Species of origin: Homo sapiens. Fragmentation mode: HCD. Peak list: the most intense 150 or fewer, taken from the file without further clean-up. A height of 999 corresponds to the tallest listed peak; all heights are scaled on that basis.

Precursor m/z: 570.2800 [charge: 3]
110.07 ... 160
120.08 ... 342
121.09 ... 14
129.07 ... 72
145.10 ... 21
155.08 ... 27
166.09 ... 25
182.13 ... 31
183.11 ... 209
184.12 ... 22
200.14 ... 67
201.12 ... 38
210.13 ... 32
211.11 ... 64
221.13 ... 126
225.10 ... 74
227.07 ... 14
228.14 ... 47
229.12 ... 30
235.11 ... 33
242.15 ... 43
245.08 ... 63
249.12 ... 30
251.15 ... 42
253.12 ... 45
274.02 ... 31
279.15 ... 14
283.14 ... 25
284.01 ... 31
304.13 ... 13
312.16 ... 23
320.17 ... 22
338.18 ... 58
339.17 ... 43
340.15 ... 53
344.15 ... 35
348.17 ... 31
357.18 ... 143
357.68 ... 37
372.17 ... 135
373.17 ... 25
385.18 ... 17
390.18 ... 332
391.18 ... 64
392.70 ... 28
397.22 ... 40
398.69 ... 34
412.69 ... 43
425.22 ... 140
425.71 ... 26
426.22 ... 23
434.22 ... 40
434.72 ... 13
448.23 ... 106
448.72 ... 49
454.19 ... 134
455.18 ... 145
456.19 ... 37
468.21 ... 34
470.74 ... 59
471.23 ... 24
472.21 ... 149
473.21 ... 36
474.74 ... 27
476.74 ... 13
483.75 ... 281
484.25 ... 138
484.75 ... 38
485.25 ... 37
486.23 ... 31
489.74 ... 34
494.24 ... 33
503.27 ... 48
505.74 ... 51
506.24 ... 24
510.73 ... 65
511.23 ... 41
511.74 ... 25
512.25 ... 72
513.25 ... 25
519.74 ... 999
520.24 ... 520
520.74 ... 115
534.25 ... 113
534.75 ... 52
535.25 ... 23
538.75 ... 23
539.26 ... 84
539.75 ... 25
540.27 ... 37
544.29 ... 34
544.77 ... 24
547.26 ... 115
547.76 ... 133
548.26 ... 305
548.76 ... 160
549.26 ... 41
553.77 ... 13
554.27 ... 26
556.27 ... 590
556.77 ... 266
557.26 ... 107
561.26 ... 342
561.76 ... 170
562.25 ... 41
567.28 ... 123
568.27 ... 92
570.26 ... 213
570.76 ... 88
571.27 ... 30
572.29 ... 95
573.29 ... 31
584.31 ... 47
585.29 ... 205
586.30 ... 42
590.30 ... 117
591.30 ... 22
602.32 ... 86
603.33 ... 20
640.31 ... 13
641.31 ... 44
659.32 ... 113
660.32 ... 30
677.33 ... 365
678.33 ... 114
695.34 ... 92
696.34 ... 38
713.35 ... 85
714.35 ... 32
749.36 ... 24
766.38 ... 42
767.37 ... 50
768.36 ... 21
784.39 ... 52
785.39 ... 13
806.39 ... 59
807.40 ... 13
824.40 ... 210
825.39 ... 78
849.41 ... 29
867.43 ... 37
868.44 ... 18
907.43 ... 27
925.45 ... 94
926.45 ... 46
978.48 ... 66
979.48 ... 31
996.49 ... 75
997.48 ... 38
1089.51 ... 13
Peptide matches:
- QVEDLQATFSSIHSF	very high, 99%
Modifications: none; Elemental formula: C76H113N19O26; Calculated mass: 1707.8104 Da; Intensity explained: 45%; Bond coverage: 13 of 14; From protein: Perilipin-3 (PLIN3, O60664); Measured neutral mass: 1707.818 Da; Stretches of unproven order: Q1-V2
Marked peaks:
166.09 → y(1)
253.12 → y(2)
390.18 → y(3)
503.27 → y(4)
590.30 → y(5)
677.33 → y(6)
339.17 → y(6)^2
824.40 → y(7)
925.45 → y(8)
996.49 → y(9)
228.14 → b(2)
357.18 → b(3)
472.21 → b(4)
585.29 → b(5)
713.35 → b(6)
784.39 → b(7)
235.11 → y(2)-18
372.17 → y(3)-18
485.25 → y(4)-18
572.29 → y(5)-18
659.32 → y(6)-18
806.39 → y(7)-18
907.43 → y(8)-18
978.48 → y(9)-18
489.74 → y(9)-18^2
553.77 → y(10)-18^2
210.13 → b(2)-18
211.11 → b(2)-17
340.15 → b(3)-17
454.19 → b(4)-18
455.18 → b(4)-17
567.28 → b(5)-18
695.34 → b(6)-18
766.38 → b(7)-18
767.37 → b(7)-17
867.43 → b(8)-18
200.14 → a(2)
183.11 → int(SI-18)
201.12 → int(SI)
221.13 → int(TF-28)
225.10 → int(HS)
227.07 → int(ED-18)
229.12 → int(VE)
242.15 → int(LQ)
245.08 → int(ED)
249.12 → int(TF)
251.15 → int(IH)
320.17 → int(SIH-18)
338.18 → int(SIH)
344.15 → int(VED)
425.22 → int(SSIH)
486.23 → int(EDLQ)
110.07 → imm(H)
120.08 → imm(F)
121.09 → imm(F) M+1
184.12 → int(SI-18) M+1
373.17 → y(3)-18 M+1
391.18 → y(3) M+1
426.22 → int(SSIH) M+1
456.19 → b(4)-17 M+1
473.21 → b(4) M+1
573.29 → y(5)-18 M+1
586.30 → b(5) M+1
591.30 → y(5) M+1
660.32 → y(6)-18 M+1
678.33 → y(6) M+1
714.35 → b(6) M+1
785.39 → b(7) M+1
807.40 → y(7)-18 M+1
868.44 → b(8)-18 M+1
926.45 → y(8) M+1
979.48 → y(9)-18 M+1